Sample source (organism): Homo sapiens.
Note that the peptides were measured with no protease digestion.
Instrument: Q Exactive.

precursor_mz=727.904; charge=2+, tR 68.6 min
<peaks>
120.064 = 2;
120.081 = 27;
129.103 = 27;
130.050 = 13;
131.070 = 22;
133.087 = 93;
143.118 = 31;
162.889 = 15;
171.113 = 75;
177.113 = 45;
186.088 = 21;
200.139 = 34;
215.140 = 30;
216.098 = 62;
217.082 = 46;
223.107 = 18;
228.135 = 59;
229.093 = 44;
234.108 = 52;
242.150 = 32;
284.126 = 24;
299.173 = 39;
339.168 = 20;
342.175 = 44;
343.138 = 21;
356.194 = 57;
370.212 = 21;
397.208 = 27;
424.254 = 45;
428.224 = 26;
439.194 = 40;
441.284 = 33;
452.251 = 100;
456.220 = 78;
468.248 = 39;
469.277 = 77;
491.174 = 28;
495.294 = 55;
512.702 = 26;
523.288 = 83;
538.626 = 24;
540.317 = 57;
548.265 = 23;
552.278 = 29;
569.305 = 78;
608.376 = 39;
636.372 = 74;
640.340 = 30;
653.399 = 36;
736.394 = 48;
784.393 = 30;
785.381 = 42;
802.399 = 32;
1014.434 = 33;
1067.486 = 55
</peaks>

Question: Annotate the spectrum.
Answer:
- y1, 120.064
- y2, 234.108
- y7, 802.399
- b2, 171.113
- b3, 242.150
- b4, 356.194
- b5, 469.277
- b6, 540.317
- b7, 653.399
- y2-H2O, 216.098
- y2-NH3, 217.082
- y7-H2O, 784.393
- y7-NH3, 785.381
- b4-NH3, 339.168
- b5-NH3, 452.251
- b6-NH3, 523.288
- b7-NH3, 636.372
- a2, 143.118
- a5, 441.284
- internal AN, 186.088
- internal NI-CO, 200.139
- internal NI, 228.135
- internal NN, 229.093
- internal LAN, 299.173
- internal LNN, 342.175
- internal NNN, 343.138
- internal ANIA, 370.212
- internal LNNN, 456.220

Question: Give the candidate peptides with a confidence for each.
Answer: GLANIAILNNNLNT
Confidence: 0.99

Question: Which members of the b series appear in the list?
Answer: b2, b3, b4, b5, b6 and b7.

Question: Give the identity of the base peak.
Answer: The peak at m/z 452.251 is the ion b5-NH3, which here means the first 5 residues (GLANI), charge 1+ after loss of ammonia.

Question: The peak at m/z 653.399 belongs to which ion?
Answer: m/z 653.399 = b7; the first 7 residues (GLANIAI), charge 1+.